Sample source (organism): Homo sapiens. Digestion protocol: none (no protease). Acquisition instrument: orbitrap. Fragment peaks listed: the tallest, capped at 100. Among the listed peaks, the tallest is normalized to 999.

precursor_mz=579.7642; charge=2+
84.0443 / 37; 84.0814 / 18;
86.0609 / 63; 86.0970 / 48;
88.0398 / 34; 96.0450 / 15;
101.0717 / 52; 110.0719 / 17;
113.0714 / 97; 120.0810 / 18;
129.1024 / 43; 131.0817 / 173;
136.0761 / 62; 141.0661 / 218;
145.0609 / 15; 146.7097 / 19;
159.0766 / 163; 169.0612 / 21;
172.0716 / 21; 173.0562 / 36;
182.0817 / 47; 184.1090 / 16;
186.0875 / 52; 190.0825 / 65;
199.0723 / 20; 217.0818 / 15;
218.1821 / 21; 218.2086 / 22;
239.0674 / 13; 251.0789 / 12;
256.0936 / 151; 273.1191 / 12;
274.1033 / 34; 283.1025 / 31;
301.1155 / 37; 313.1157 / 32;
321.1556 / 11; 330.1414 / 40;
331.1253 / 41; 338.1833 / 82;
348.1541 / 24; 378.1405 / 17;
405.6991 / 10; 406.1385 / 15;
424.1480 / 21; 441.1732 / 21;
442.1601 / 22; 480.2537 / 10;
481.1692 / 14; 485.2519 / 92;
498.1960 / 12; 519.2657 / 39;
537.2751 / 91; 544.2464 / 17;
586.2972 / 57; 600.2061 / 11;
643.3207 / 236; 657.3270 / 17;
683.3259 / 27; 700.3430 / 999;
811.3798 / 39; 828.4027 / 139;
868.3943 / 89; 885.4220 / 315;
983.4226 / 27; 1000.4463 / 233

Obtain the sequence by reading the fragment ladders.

The precursor is at m/z 579.7642, its charge is 2+, and its neutral mass is 1157.514 Da.

The y series is read from the C-terminus and starts from water plus a proton (19.018):
y1 182.0817: +163.0639 = Y
y2 338.1833: +156.1016 = R
y3 485.2519: +147.0686 = F
y4 586.2972: +101.0453 = T
y5 643.3207: +57.0235 = G
y6 700.3430: +57.0223 = G
y7 828.4027: +128.0597 = Q
y8 885.4220: +57.0193 = G
y9 1000.4463: +115.0243 = D
Delta mass, final y ion to intact peptide (MH+): 158.07 = a gap that could be A + S, or G + T

Starting from a proton (1.007), the b series reads from the N-terminus:
b2 159.0766: +158.0693 = a gap that could be A + S, or G + T
b3 274.1033: +115.0267 = D
b4 331.1253: +57.0220 = G

From these steps alone: [158.0693 Da]DGQGGTFRY.

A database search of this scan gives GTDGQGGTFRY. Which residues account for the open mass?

158.0693 Da is GT, whose residues add up to 158.069.
Calculated mass 1157.510 Da; observed 1157.514 Da.

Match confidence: 99%
Assigned peaks:
imm Q-NH3	84.04
imm D	88.04
imm Q	101.07
imm F	120.08
a2	131.08
imm Y	136.08
b2-H2O	141.07
internal DG-CO	145.06
b2	159.08
internal DG	173.06
y1	182.08
internal GQ	186.09
internal TD-H2O	199.07
internal TD	217.08
b3-H2O	256.09
b3	274.10
internal DGQ	301.12
b4-H2O	313.12
y2-NH3	321.16
b4	331.13
y2	338.18
y7-H2O^2	405.70
b5-H2O	441.17
b5-NH3	442.16
y3	485.25
b6-H2O	498.20
y4	586.30
y5	643.32
y6	700.34
y7-NH3	811.38
y7	828.40
y8-NH3	868.39
y8	885.42
y9-NH3	983.42
y9	1000.45